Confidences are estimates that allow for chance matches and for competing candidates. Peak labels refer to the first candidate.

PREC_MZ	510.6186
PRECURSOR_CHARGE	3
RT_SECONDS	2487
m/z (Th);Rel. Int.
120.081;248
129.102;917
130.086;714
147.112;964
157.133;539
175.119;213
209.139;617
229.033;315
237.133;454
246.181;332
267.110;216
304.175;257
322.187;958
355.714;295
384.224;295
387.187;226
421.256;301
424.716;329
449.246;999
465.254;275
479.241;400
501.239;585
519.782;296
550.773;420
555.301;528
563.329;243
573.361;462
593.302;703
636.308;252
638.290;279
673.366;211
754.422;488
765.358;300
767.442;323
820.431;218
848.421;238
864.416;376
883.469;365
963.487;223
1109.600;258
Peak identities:
| m/z | ion |
|---|---|
| 147.112 | y(1) +K |
| 246.181 | y(2) +V |
| 573.361 | y(5) +VEV |
| 355.714 | y(6)²⁺ +H |
| 767.442 | y(7) +G |
| 384.224 | y(7)²⁺ |
| 519.782 | y(10)²⁺ +AAE |
| 1109.600 | y(11) +A |
| 555.301 | y(11)²⁺ |
| 673.366 | y(13)²⁺ +HV |
| 449.246 | y(13)³⁺ |
| 322.187 | b(3) +ALH |
| 421.256 | b(4) +V |
| 563.329 | b(6) +AA |
| 820.431 | b(9) +AEG |
| 593.302 | b(12)²⁺ +HVE |
| 129.102 | y(1)-H2O |
| 130.086 | y(1)-NH3 |
| 304.175 | b(3)-H2O |
| 157.133 | a(2) |
| 209.139 | HV-CO internal |
| 237.133 | HV internal |
Hits: {"ALHVAAAEGHVEVVK": "99%"}
Molecular formula: C68H112N20O20 | Theoretical neutral mass: 1528.8362 Da | Precursor error: -1.4 ppm | Share of listed intensity explained: 65% | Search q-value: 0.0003 | Protein's organism: Homo sapiens | Measured neutral mass: 1528.834 Da | Specificity: one end was not made by the enzyme | Residues the ladder does not order: A1-L2, A7-E8, V11-E12

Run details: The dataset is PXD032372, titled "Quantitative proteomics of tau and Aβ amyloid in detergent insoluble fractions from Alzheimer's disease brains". Taxonomy: Homo sapiens. Recorded for this sample: material: frontal cortex; clinical group: Alzheimer's disease. The protease here was trypsin. Acquisition details: instrument Orbitrap Eclipse, fragmentation HCD.